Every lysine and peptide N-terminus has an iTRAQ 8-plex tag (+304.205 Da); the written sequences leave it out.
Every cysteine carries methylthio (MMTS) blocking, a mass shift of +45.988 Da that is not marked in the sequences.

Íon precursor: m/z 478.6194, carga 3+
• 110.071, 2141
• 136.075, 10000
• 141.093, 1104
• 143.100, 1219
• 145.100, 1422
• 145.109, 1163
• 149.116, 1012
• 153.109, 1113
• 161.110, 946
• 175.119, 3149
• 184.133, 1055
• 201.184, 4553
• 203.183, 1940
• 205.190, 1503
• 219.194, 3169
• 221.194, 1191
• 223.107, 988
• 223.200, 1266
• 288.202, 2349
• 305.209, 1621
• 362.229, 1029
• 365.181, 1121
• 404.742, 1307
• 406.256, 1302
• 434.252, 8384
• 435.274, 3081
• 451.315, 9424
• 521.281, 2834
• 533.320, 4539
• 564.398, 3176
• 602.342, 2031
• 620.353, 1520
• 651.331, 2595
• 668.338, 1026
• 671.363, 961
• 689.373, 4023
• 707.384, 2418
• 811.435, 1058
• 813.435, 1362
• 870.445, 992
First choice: EVSSYLK
Estimated probability: 0.99
PTMs: only the fixed ones; Formula: C51[13C]14H108N14[15N]2O19; Explained intensity: 51%; Bond coverage: 6 of 6; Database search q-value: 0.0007; Precursor neutral mass: 1432.836 Da
Interpreted peaks:
• 110.071, 2141 <?>
• 136.075, 10000 <imm(Y)>
• 141.093, 1104 <?>
• 143.100, 1219 <?>
• 145.100, 1422 <?>
• 145.109, 1163 <?>
• 149.116, 1012 <?>
• 153.109, 1113 <?>
• 161.110, 946 <?>
• 175.119, 3149 <?>
• 184.133, 1055 <?>
• 201.184, 4553 <?>
• 203.183, 1940 <?>
• 205.190, 1503 <?>
• 219.194, 3169 <?>
• 221.194, 1191 <?>
• 223.107, 988 <?>
• 223.200, 1266 <?>
• 288.202, 2349 <?>
• 305.209, 1621 <intact tag>
• 362.229, 1029 <?>
• 365.181, 1121 <?>
• 404.742, 1307 <?>
• 406.256, 1302 <a1>
• 434.252, 8384 <b1>
• 435.274, 3081 <?>
• 451.315, 9424 <y1>
• 521.281, 2834 <?>
• 533.320, 4539 <b2>
• 564.398, 3176 <y2>
• 602.342, 2031 <b3-H2O>
• 620.353, 1520 <b3>
• 651.331, 2595 <?>
• 668.338, 1026 <?>
• 671.363, 961 <?>
• 689.373, 4023 <b4-H2O>
• 707.384, 2418 <b4>
• 811.435, 1058 <?>
• 813.435, 1362 <?>
• 870.445, 992 <b5>

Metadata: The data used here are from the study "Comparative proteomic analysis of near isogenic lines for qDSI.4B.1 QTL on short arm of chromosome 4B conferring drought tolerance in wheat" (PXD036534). Taxonomy: Triticum aestivum. Recorded for this sample: strain: near-isogenic line pair qDSI.4B.1-8; material: flag leaf; time: 7 days after anthesis; fraction: 8. Enzyme used for proteolysis: trypsin. The instrument used was Q Exactive HF.